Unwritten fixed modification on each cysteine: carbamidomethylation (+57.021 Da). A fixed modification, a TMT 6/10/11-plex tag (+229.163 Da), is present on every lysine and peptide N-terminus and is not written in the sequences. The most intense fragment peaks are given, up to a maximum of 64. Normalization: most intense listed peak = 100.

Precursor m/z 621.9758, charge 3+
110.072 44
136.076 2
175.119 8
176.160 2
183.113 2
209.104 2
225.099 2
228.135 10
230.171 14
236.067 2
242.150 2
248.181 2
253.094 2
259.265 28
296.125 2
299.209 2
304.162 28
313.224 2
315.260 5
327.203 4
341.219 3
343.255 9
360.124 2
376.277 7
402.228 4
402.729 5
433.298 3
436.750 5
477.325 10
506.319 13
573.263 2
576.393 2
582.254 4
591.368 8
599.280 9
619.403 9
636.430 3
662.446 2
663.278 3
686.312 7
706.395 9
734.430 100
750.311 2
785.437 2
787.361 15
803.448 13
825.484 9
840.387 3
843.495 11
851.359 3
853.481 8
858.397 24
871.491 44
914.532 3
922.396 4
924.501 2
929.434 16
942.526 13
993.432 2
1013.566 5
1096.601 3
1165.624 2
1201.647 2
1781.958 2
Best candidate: IYLDHAATSPM(+15.99)DER (99%)
Modifications: oxidation on M11; Formula: C77[13C]4H127N20[15N]O27S; Precursor mass error: +1.1 ppm; Intensity explained: 72%; Backbone bonds with an ion: 11 of 13; Protein match: Putative cysteine desulfurase IscS 1 (iscS1, O34599); Protein positions: 4-17; Species: Bacillus subtilis; Measured neutral mass: 1862.906 Da; Residues the ladder does not order: P10-D12
Fragment assignments: 110.07 is imm(H), 136.08 is imm(Y), 175.12 is y1, 209.10 is HA internal, 225.10 is DH-28 internal, 230.17 is tag ion, 253.09 is DH internal, 304.16 is y2, 315.26 is a1, 343.26 is b1, 360.12 is PM(+15.99)D internal, 506.32 is b2, 599.28 is y5-64, 619.40 is b3, 663.28 is y5, 686.31 is y6-64, 734.43 is b4, 750.31 is y6, 787.36 is y7-64, 843.50 is a5, 851.36 is y7, 853.48 is b5-18, 858.40 is y8-64, 871.49 is b5, 914.53 is a6, 922.40 is y8, 929.43 is y9-64, 942.53 is b6, 993.43 is y9, 1013.57 is b7, 1096.60 is b8-18, 1201.65 is b9

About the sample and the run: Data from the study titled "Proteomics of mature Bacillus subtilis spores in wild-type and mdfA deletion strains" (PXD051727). The sample analysed here came from Bacillus subtilis PY79. Recorded for this sample: strain: PY79; material: mature spores; extract: high pH reversed-phase peptide fraction; fraction: 2. Proteins were subjected to digestion with trypsin. Instrument used: Orbitrap Fusion.